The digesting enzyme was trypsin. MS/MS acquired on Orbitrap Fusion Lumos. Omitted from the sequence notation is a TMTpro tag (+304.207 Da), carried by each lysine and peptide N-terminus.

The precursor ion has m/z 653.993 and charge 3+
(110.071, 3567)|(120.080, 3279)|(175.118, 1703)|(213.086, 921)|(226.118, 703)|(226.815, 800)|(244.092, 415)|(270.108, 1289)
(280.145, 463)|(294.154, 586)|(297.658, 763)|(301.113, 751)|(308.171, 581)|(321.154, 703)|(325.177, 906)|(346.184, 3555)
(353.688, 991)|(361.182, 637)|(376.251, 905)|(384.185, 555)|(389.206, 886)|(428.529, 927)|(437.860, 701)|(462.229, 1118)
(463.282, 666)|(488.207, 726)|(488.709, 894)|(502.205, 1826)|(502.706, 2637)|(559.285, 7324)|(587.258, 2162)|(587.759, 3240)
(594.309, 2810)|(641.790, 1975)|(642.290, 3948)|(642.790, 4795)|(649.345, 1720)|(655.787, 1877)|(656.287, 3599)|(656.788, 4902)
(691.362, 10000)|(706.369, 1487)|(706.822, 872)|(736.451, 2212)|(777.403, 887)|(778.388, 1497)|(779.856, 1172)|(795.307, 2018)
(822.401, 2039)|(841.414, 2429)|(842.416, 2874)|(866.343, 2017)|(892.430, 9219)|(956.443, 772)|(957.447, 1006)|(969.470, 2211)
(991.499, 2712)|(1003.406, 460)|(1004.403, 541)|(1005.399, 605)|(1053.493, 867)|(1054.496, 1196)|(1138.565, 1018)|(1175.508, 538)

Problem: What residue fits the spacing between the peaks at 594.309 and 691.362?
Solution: A gap of 97.053 fits proline (P), residue mass 97.053.

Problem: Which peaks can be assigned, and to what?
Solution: 110.07 is imm H, 120.08 is imm F, 175.12 is y1, 244.09 is int. Q[Deamidated]GG, 297.66 is y5++, 301.11 is int. GGAD, 346.18 is y6++, 376.25 is b1, 463.28 is b2, 594.31 is y5, 649.35 is b4, 691.36 is y6, 706.37 is b5, 777.40 is b6, 822.40 is y7, 892.43 is b7, 969.47 is y8, 991.50 is b8, 1138.57 is b9

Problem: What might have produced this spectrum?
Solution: ASQ[Deamidated]GGADVFMPPANHR
Est. probability: 0.95